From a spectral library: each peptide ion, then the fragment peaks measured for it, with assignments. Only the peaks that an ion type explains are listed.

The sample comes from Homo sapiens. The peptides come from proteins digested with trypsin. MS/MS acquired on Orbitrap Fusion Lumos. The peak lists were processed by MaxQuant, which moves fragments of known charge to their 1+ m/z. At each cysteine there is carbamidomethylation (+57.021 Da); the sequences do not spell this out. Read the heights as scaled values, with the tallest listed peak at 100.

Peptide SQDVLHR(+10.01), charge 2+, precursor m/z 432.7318
- 110.071 17 imm H
- 185.127 35 y1
- 216.098 27 b2
- 322.187 15 y2
- 331.125 14 b3
- 435.271 31 y3
- 534.339 25 y4
- 649.367 100 y5
- 864.460 65 p
Match confidence: 99%

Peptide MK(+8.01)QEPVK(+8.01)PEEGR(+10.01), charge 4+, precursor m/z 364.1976
- 185.128 14 y1
- 242.149 14 y2
- 371.192 13 y3
- 396.216 5 b3
- 482.224 4 y4-H2O
- 500.235 6 y4
- 579.278 3 y5-H2O
- 597.288 100 y5
- 715.380 5 y6-H2O
- 733.397 32 y6
- 832.466 6 y7
- 929.519 31 y8
- 1040.552 4 y9-H2O
- 1169.596 3 y10-NH3
- 1322.731 5 y11
Match confidence: 99%

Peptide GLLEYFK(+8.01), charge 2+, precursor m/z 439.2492
- 120.081 12 imm F
- 136.076 2 imm Y
- 137.117 4 y1-H2O
- 143.118 69 a2
- 155.127 9 y1
- 171.113 16 b2
- 199.181 2 LL-CO internal
- 215.139 5 LE-CO internal
- 227.176 2 LL internal
- 243.134 11 LE internal
- 265.118 2 EY-CO internal
- 283.144 5 YF-CO internal
- 284.198 1 b3
- 293.113 4 EY internal
- 302.196 19 y2
- 311.140 1 YF internal
- 406.198 10 LEY internal
- 430.243 2 p-H2O^2+
- 465.259 26 y3
- 576.290 10 y4-H2O
- 594.302 36 y4
- 707.386 100 y5
Match confidence: 99%

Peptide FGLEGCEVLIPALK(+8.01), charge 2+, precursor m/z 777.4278
- 120.081 12 imm F
- 205.097 11 b2
- 282.181 7 IPA internal
- 318.181 9 b3
- 419.229 4 a4
- 436.302 100 y4
- 447.224 8 b4
- 549.384 7 y5
- 662.472 12 y6
- 761.544 5 y7
- 890.583 11 y8
- 892.383 5 b8
- 1050.612 12 y9
- 1107.632 38 y10
- 1236.675 15 y11
Match confidence: 99%

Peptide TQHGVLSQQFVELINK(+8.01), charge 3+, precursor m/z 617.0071
- 110.071 18 imm H
- 120.081 27 imm F
- 137.117 15 y1-H2O
- 155.127 9 y1
- 269.170 34 y2
- 329.183 19 LSQ internal
- 382.257 30 y3
- 481.246 11 b9-H2O^2+
- 490.789 10 y8-H2O^2+
- 495.339 23 y4
- 523.265 38 b5
- 563.786 13 b10^2+
- 624.381 56 y5
- 636.348 41 b6
- 705.374 11 b7-H2O
- 723.387 18 b7
- 723.451 80 y6
- 833.432 13 b8-H2O
- 851.439 16 b8
- 870.519 100 y7
- 979.496 56 b9
- 998.578 28 y8
Match confidence: 99%